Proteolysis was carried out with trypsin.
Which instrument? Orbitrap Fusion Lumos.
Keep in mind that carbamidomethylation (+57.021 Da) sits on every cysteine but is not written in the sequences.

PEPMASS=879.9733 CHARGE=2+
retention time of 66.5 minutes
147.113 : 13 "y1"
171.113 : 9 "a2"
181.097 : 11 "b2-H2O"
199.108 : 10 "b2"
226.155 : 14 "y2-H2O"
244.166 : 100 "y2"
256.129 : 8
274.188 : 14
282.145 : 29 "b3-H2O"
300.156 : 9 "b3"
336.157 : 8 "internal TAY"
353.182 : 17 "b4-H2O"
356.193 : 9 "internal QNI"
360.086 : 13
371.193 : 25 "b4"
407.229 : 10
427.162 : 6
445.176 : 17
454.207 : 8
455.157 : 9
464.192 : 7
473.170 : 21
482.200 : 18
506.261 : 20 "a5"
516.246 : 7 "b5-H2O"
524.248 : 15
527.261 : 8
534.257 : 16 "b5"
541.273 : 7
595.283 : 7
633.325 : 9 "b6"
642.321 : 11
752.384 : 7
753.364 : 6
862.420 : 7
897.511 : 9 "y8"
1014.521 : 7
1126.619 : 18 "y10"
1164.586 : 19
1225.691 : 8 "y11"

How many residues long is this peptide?
16 amino acid residues.

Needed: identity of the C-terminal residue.
K = lysine.

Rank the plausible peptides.
PTTAYVTQGQNIQIPK [0.99]

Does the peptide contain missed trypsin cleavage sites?
Missed cleavages: none.

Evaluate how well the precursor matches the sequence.
Taking 879.9729 as the calculated m/z, the error equals +0.5 ppm.

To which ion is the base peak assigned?
Peak at m/z 244.166, assigned y2: the last 2 residues (PK), charge 1+.

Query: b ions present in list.
b2, b3, b4, b5 and b6.